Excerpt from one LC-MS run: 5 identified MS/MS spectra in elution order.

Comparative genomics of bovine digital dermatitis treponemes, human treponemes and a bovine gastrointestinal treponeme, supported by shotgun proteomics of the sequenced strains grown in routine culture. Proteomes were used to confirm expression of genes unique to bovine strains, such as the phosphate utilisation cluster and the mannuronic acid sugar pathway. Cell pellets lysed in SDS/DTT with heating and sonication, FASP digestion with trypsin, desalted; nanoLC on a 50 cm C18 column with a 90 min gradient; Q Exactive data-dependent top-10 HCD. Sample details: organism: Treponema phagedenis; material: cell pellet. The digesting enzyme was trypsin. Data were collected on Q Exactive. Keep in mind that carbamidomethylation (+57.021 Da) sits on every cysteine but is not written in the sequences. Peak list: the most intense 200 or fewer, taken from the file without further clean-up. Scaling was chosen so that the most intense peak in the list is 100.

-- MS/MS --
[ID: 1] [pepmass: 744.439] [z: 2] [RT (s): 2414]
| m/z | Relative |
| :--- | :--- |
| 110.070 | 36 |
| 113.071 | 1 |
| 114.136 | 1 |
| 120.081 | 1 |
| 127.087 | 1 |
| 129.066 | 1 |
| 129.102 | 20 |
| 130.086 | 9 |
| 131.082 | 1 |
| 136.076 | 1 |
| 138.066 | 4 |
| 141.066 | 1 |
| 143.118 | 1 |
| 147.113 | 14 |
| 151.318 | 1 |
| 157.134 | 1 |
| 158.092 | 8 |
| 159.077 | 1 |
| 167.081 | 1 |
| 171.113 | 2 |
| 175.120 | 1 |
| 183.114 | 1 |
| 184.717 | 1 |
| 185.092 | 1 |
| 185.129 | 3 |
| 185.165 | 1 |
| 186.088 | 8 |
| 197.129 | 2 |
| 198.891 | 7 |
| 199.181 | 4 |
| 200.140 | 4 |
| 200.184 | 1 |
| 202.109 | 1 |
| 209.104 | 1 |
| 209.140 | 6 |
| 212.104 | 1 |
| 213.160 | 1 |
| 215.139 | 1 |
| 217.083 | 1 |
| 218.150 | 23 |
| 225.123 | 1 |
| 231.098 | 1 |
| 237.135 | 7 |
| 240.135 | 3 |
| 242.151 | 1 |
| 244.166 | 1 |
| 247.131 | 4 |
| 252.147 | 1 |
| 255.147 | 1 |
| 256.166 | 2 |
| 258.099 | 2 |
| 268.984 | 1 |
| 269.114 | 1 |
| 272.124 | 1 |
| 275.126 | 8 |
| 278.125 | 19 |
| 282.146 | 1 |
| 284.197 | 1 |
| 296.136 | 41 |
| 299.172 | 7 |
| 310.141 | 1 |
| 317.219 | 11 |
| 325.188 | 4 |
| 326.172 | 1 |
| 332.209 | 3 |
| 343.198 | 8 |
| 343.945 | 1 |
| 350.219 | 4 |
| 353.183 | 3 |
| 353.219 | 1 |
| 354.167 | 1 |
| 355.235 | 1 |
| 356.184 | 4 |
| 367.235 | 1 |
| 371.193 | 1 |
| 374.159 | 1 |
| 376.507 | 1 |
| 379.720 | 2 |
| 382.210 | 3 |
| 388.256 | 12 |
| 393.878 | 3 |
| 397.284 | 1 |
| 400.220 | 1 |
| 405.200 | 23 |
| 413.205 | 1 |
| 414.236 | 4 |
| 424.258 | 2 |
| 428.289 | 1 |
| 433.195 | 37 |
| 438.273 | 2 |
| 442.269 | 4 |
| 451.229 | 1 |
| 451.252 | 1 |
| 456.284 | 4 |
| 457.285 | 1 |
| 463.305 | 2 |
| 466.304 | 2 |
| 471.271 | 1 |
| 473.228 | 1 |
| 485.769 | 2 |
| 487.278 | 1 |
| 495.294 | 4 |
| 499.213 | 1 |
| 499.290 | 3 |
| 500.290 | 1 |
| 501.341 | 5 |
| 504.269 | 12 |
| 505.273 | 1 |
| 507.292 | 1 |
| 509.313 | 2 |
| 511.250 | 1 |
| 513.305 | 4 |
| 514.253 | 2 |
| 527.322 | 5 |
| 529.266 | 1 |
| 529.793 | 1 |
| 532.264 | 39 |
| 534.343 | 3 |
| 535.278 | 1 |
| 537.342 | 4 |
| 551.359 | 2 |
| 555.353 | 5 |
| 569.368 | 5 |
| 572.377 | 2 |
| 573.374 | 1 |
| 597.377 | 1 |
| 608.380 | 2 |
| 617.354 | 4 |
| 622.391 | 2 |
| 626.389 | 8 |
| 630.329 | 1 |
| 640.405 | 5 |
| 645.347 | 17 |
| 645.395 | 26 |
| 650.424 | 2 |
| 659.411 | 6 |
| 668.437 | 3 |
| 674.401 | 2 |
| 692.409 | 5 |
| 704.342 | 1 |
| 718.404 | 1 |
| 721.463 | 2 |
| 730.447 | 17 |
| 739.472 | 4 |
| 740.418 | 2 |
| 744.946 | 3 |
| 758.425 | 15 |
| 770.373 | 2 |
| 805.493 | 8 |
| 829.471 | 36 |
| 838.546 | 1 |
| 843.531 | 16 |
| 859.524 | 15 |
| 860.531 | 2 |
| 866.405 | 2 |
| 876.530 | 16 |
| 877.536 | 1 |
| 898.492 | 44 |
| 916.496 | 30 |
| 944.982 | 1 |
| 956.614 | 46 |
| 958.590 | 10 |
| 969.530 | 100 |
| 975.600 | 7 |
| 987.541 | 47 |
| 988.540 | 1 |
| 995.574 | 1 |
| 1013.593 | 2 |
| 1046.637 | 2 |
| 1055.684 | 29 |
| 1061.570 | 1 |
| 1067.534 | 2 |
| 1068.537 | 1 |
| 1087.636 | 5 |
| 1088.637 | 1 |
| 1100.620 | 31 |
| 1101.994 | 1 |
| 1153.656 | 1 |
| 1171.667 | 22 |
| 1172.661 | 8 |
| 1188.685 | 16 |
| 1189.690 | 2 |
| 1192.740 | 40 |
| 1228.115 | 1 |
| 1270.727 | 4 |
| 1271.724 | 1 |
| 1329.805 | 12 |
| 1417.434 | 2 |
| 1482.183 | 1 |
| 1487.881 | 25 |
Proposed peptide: SAHHVLLASALAVAK, 0.99
Chemical formula: C67H114N20O18
Assigned peaks: imm H (110.070) | y1-18 (129.102) | y1-17 (130.086) | a2 (131.082) | b2-18 (141.066) | int(AV-28) (143.118) | y1 (147.113) | int(LA-28) (157.134) | b2 (159.077) | int(AV) (171.113) | int(LA) (185.129) | int(VL-28) (185.165) | y2-18 (200.140) | int(AH) (209.104) | int(HV-28) (209.140) | int(VL) (213.160) | y2 (218.150) | int(HV) (237.135) | int(AVA) (242.151) | int(HH-28) (247.131) | int(ALA) (256.166) | int(HH) (275.126) | b3-18 (278.125) | int(LAV) (284.197) | b3 (296.136) | y3 (317.219) | int(LASA) (343.198) | int(HVL) (350.219) | int(ALAV) (355.235) | b7^2 (379.720) | y4 (388.256) | int(VLLA) (397.284) | a4 (405.200) | b4 (433.195) | int(HVLL) (463.305) | int(HHVL) (487.278) | y5 (501.341) | a5 (504.269) | a5 isotope (505.273) | b5-18 (514.253) | b5 (532.264) | y6-17 (555.353) | y6 (572.377) | a6 (617.354) | b6 (645.347) | y7 (659.411) | y14-17^2 (692.409) | y8 (730.447) | b7-18 (740.418) | b7 (758.425) | b8 (829.471) | y9 (843.531) | b9-18 (898.492) | b9 (916.496) | y10 (956.614) | b10-18 (969.530) | b10 (987.541) | b10 isotope (988.540) | y11 (1055.684) | b11 (1100.620) | b12-18 (1153.656) | b12 (1171.667) | b12 isotope (1172.661) | y12 (1192.740) | b13 (1270.727) | b13 isotope (1271.724) | y13 (1329.805) | parent (1487.881)
Probably co-isolated: NALTEVTIPSSVKK (2+, m/z 743.93): b2 (186.088) | b3 (299.172) | b4 (400.220) | b5 (529.266) | y6 (645.395) | y8 (859.524) | y9 (958.590) | y10 (1087.636) | y11 (1188.685)

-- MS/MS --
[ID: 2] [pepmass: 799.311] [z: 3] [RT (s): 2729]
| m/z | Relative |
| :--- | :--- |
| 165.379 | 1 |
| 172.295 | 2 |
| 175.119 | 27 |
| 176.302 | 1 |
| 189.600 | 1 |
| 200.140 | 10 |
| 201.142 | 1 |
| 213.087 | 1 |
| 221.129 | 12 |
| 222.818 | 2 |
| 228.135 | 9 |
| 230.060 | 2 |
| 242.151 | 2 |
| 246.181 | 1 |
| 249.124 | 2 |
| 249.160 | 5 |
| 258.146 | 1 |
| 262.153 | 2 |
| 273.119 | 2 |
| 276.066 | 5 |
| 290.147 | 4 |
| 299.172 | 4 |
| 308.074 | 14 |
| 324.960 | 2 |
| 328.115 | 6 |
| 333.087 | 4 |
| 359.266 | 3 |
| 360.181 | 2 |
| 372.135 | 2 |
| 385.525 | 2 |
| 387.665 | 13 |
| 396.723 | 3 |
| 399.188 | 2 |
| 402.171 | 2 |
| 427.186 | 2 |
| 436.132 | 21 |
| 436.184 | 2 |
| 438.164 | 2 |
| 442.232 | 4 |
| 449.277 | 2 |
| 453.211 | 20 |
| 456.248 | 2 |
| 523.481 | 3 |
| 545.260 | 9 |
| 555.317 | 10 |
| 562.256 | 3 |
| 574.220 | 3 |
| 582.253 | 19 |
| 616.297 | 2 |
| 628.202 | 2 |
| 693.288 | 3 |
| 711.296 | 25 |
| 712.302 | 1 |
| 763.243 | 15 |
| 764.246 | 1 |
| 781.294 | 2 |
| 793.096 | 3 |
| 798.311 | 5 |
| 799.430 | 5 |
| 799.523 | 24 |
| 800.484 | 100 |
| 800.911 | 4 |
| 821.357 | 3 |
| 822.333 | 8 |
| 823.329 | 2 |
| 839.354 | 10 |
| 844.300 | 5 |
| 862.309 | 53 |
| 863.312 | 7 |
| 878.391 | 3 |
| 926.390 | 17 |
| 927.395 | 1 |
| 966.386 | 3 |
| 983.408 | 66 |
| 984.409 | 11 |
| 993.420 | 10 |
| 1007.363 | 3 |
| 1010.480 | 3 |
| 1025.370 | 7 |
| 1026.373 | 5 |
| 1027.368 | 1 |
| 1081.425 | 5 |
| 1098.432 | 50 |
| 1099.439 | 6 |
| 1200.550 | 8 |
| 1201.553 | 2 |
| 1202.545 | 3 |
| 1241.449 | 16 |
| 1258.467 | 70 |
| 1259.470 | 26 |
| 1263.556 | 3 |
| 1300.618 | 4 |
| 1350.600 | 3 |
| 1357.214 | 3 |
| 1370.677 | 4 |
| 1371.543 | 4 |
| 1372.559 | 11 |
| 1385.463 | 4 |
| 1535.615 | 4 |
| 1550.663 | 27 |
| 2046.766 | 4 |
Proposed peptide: M[Oxidation]CQPDDVYLCDGSQEEYDR, 0.99
Chemical formula: C96H142N26O40S3
Assigned peaks: y1 (175.119) | int(PD) (213.087) | y2-17 (273.119) | int(CD) (276.066) | y2 (290.147) | b2 (308.074) | int(PDD) (328.115) | int(CDG) (333.087) | b3-64 (372.135) | int(PDDV) (427.186) | b3 (436.132) | y3-17 (436.184) | y3 (453.211) | y4 (582.253) | y5-18 (693.288) | y5 (711.296) | y5 isotope (712.302) | b6 (763.243) | b6 isotope (764.246) | b7-64 (798.311) | y6-17 (822.333) | y6-17 isotope (823.329) | y6 (839.354) | b7-18 (844.300) | b7 (862.309) | b7 isotope (863.312) | y7 (926.390) | y7 isotope (927.395) | y8-17 (966.386) | y8 (983.408) | y8 isotope (984.409) | b8-18 (1007.363) | b8 (1025.370) | b8 isotope (1026.373) | b8 2nd isotope (1027.368) | y9 (1098.432) | y9 isotope (1099.439) | y10-17 (1241.449) | y10 (1258.467) | y10 isotope (1259.470) | y11 (1371.543)

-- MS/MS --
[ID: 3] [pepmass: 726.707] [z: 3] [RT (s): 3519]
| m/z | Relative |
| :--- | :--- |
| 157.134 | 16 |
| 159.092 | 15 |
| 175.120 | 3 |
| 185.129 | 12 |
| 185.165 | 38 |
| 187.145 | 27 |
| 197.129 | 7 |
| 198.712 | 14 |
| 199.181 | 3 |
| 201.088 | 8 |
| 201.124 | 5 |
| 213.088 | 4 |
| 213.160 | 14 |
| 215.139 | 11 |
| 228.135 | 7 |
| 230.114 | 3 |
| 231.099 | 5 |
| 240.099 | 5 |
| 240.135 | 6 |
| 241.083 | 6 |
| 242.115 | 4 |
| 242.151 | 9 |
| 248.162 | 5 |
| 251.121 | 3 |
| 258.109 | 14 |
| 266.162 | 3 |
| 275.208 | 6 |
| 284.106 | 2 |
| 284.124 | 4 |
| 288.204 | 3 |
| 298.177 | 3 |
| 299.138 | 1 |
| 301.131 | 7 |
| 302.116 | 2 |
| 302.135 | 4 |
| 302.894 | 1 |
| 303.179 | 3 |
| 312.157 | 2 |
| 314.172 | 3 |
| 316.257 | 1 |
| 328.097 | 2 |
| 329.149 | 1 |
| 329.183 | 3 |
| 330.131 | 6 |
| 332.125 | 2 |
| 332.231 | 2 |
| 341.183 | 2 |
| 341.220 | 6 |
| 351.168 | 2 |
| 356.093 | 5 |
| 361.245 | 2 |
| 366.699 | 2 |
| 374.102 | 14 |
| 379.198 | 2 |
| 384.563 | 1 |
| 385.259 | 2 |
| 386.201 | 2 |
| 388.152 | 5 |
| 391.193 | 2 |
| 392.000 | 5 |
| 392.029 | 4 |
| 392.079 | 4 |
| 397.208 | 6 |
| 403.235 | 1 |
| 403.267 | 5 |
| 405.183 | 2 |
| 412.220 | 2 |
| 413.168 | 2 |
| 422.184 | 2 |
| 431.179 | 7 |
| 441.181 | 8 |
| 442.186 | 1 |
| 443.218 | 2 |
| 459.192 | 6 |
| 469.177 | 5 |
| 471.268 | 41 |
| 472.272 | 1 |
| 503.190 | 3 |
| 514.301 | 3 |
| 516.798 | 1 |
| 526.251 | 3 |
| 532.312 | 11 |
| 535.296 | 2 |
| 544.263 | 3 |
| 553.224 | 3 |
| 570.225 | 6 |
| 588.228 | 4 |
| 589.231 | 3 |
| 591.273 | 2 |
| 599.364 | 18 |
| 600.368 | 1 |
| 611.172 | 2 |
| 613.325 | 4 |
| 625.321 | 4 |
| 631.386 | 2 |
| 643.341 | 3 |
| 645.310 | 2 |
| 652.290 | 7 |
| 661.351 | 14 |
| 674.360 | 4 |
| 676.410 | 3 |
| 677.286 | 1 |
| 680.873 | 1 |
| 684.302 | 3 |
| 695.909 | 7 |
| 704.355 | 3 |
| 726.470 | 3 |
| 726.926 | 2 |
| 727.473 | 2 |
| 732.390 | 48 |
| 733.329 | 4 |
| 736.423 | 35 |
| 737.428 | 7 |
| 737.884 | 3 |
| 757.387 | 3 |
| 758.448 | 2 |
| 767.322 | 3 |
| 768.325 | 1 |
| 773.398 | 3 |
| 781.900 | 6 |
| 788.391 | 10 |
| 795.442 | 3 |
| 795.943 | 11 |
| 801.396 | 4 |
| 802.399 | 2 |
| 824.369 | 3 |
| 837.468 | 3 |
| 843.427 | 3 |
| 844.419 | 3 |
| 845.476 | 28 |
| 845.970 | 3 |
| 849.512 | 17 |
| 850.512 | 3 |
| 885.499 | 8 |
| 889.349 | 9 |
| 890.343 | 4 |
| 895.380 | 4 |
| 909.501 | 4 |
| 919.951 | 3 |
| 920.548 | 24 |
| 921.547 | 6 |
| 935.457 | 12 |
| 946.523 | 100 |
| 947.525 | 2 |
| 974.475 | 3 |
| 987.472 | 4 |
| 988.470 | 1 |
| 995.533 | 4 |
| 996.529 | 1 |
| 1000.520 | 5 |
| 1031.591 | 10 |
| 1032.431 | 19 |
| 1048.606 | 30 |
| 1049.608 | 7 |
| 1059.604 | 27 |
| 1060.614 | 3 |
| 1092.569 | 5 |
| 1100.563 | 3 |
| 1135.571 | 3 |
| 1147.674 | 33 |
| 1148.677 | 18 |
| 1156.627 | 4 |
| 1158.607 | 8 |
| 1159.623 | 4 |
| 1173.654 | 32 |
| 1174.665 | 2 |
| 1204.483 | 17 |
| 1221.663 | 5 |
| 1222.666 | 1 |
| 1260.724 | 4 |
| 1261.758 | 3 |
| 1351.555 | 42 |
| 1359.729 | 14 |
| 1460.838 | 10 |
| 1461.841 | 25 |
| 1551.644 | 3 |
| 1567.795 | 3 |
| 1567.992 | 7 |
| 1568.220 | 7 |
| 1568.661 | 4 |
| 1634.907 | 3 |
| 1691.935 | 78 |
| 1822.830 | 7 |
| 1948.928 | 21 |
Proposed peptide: VLQEFSDWNITLAEEQKK, 0.99
Chemical formula: C98H152N24O32
Assigned peaks: imm W (159.092) | a2 (185.165) | b2 (213.160) | y2 (275.208) | int(LAE) (314.172) | int(NIT) (329.183) | int(AEE) (330.131) | b3 (341.220) | y6^2 (366.699) | y3-18 (385.259) | int(EQK) (386.201) | y3 (403.267) | int(LAEE) (443.218) | int(SDWN) (503.190) | y4-18 (514.301) | y4 (532.312) | y5-18 (643.341) | y5 (661.351) | b6 (704.355) | y6 (732.390) | y12^2 (737.884) | y7 (845.476) | y8 (946.523) | y8 isotope (947.525) | y16-18^2 (974.475) | y9 (1059.604) | y9 isotope (1060.614) | y10-17 (1156.627) | y10 (1173.654) | y10 isotope (1174.665) | y11 (1359.729) | y16-17 (1948.928)

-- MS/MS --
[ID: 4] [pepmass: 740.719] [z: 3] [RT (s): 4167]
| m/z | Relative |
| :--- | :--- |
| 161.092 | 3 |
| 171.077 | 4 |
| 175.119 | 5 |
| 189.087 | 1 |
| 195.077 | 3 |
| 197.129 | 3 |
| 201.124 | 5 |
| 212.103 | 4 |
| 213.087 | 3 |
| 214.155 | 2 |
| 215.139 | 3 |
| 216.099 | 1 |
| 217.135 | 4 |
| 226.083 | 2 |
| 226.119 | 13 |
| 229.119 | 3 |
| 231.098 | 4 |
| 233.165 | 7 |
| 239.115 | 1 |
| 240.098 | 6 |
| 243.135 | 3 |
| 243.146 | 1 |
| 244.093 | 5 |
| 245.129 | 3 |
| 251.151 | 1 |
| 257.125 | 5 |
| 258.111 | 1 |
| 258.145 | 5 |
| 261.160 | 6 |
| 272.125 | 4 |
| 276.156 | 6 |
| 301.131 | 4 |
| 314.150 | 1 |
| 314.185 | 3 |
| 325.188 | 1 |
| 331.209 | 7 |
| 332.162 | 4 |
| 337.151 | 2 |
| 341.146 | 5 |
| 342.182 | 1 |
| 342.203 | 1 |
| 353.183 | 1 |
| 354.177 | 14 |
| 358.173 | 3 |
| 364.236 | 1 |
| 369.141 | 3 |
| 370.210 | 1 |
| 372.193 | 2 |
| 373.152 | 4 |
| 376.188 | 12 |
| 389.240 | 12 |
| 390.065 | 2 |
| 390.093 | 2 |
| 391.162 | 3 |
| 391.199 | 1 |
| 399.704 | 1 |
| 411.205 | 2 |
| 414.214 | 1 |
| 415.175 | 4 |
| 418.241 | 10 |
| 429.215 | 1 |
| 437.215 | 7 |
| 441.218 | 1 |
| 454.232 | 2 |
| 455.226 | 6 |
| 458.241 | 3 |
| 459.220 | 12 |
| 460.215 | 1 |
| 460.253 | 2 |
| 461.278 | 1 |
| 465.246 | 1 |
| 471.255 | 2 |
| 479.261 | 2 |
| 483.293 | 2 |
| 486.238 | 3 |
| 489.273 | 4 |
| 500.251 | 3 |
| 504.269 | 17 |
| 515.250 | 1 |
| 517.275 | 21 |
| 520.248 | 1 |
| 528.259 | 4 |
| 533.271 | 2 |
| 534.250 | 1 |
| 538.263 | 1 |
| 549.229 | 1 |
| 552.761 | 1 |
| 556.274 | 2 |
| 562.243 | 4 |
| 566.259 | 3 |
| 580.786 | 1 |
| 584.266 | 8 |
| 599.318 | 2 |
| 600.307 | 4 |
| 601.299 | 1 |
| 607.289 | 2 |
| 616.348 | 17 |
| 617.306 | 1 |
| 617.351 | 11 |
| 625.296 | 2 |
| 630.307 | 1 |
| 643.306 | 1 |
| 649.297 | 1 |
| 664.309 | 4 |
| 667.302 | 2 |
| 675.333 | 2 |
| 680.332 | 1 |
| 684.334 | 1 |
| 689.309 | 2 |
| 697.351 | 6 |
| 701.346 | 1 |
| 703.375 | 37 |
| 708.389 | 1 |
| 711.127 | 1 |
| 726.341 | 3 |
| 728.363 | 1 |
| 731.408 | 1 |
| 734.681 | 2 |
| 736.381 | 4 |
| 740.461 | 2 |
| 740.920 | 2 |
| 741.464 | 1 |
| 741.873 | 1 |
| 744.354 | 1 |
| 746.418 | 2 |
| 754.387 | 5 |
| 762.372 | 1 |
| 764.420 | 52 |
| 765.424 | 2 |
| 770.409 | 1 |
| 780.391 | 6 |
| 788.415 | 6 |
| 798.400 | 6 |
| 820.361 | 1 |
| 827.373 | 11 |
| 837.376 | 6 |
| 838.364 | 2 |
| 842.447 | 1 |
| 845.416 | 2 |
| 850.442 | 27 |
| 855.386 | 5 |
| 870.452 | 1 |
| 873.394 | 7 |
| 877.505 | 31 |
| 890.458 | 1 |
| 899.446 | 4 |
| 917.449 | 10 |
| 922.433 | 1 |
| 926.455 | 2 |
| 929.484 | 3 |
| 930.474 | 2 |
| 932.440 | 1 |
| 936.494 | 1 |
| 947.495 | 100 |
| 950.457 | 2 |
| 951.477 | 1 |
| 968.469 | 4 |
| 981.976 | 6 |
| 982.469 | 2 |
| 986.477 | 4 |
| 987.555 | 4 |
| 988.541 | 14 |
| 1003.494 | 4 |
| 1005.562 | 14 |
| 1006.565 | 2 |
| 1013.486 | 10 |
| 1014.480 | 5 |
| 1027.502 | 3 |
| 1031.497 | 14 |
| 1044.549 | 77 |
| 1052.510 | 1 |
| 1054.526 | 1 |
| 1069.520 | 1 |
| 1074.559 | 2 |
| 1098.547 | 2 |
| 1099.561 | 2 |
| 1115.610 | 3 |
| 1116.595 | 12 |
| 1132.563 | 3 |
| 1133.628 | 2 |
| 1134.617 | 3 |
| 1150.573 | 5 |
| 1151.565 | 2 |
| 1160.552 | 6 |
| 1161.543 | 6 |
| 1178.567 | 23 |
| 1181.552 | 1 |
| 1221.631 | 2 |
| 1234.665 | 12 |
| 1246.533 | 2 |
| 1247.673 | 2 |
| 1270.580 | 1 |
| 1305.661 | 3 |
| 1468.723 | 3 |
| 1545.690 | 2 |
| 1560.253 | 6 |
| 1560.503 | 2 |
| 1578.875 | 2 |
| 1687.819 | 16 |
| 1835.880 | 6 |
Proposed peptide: TSTPQQTEITQQIFLDLEK, 0.90
Chemical formula: C97H158N24O35
Assigned peaks: a2 (161.092) | b2-18 (171.077) | b2 (189.087) | y2-18 (258.145) | b3-18 (272.125) | y2 (276.156) | int(LDL) (342.203) | int(PQQ) (354.177) | int(QQT) (358.173) | int(QQI) (370.210) | int(FLD) (376.188) | y3 (389.240) | int(TPQQ) (455.226) | int(ITQQ) (471.255) | int(IFLD) (489.273) | y4 (504.269) | b5 (515.250) | int(PQQTE) (584.266) | b6-18 (625.296) | b6 (643.306) | int(PQQTEI) (697.351) | b7-18 (726.341) | b7 (744.354) | y6 (764.420) | y6 isotope (765.424) | b8-18 (855.386) | b8 (873.394) | y7 (877.505) | b9-18 (968.469) | b9 (986.477) | y8-18 (987.555) | y8-17 (988.541) | y8 (1005.562) | y8 isotope (1006.565) | b10-18 (1069.520) | y9-18 (1115.610) | y9-17 (1116.595) | y9 (1133.628) | y10 (1234.665)
Probably co-isolated: ENFILHYNFPPFSVGEVGR (3+, m/z 741.38): y1 (175.119) | b2 (244.093) | y3 (331.209) | b3 (391.162) | y4 (460.253) | y5 (517.275) | y7 (703.375) | b6 (754.387) | y8 (850.442) | b7 (917.449) | y9 (947.495) | b8 (1031.497) | y10 (1044.549) | b9 (1178.567) | y12 (1305.661) | y13 (1468.723)

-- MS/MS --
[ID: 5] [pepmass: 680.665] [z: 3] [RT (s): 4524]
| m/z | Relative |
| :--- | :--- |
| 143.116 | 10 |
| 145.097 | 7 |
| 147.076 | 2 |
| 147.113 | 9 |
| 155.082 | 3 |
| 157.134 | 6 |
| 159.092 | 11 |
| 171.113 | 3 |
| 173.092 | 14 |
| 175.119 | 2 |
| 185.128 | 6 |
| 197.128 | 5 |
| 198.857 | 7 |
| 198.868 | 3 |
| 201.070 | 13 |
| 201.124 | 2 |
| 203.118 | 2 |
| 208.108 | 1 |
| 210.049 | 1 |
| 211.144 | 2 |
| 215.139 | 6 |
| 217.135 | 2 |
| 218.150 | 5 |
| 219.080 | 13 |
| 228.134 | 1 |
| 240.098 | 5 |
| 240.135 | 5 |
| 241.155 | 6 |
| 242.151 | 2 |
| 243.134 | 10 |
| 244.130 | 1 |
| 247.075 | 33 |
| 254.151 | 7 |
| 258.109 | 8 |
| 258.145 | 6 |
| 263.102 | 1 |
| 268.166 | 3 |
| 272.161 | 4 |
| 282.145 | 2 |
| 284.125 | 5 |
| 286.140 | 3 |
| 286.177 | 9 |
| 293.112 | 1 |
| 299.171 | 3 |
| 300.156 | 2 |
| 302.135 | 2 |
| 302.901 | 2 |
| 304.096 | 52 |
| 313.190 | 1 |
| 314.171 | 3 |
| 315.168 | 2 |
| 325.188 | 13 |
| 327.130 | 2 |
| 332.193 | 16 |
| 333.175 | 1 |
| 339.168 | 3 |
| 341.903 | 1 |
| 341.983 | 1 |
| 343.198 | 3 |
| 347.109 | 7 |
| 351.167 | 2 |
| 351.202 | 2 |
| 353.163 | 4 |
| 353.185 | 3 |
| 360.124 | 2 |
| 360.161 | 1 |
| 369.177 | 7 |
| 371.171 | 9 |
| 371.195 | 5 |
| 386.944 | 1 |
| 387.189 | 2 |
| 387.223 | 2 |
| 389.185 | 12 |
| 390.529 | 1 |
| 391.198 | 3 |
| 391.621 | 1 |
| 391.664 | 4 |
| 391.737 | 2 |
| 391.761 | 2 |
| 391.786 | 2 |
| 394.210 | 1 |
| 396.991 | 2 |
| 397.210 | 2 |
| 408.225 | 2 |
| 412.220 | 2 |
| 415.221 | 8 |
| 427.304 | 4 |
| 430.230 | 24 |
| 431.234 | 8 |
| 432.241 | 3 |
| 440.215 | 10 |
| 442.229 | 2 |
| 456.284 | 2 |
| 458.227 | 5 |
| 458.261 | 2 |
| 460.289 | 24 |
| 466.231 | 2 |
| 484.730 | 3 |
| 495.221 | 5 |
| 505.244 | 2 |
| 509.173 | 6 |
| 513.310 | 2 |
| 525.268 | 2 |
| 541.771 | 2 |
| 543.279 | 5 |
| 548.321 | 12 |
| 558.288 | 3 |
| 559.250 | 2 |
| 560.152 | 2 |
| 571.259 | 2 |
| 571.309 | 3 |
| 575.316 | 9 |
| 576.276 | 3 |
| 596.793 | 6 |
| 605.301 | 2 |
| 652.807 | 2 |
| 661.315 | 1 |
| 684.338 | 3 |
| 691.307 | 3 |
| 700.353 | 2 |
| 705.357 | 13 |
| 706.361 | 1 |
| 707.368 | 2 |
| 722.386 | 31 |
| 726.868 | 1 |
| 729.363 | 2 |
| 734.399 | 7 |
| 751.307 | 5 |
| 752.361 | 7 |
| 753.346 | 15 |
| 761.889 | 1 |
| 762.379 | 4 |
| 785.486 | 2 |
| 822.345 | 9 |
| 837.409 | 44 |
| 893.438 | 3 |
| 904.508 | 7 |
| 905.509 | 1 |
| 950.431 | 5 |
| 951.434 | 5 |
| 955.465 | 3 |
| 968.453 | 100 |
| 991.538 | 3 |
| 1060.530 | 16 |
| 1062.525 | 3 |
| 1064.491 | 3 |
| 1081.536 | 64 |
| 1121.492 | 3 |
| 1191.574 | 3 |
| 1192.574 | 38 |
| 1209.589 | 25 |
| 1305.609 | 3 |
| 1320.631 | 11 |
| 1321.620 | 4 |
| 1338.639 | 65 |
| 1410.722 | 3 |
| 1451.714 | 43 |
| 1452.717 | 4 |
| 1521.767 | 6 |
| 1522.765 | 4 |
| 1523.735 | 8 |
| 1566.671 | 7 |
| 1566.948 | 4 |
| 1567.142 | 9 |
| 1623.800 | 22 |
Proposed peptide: MDGITALEQIMDFDKNAK, 0.99
Chemical formula: C87H142N22O30S2
Assigned peaks: int(GI-28) (143.116) | int(TA-28) (145.097) | y1 (147.113) | int(TA-18) (155.082) | int(AL-28) (157.134) | int(GI) (171.113) | int(TA) (173.092) | int(AL) (185.128) | int(IT-18) (197.128) | y2-17 (201.124) | int(IT) (215.139) | y2 (218.150) | a2 (219.080) | int(EQ-18) (240.098) | int(QI) (242.151) | int(LE) (243.134) | int(DK) (244.130) | b2 (247.075) | int(GIT-18) (254.151) | int(EQ) (258.109) | int(DF) (263.102) | int(ITA-18) (268.166) | int(GIT) (272.161) | int(DGI) (286.140) | int(ITA) (286.177) | b3 (304.096) | int(ALE) (314.171) | y3-17 (315.168) | y3 (332.193) | int(GITA) (343.198) | y6-17^2 (353.185) | int(IMD) (360.161) | int(LEQ) (371.195) | int(DGIT) (387.189) | int(FDK) (391.198) | int(TALE) (415.221) | int(ALEQ) (442.229) | y4 (460.289) | y8^2 (484.730) | int(FDKN) (505.244) | int(MDFD) (509.173) | y5-17 (558.288) | b6-18 (571.259) | y5 (575.316) | y10-17^2 (596.793) | y10^2 (605.301) | y11-17^2 (661.315) | b7-18 (684.338) | y6-17 (705.357) | y6-17 isotope (706.361) | y6 (722.386) | y13^2 (761.889) | y7 (837.409) | y8-18 (950.431) | y8-18 isotope (951.434) | y8 (968.453) | y9 (1081.536) | y10-18 (1191.574) | y10-17 (1192.574) | y10 (1209.589) | y11-18 (1320.631) | y11 (1338.639) | y12 (1451.714) | y12 isotope (1452.717) | y14 (1623.800)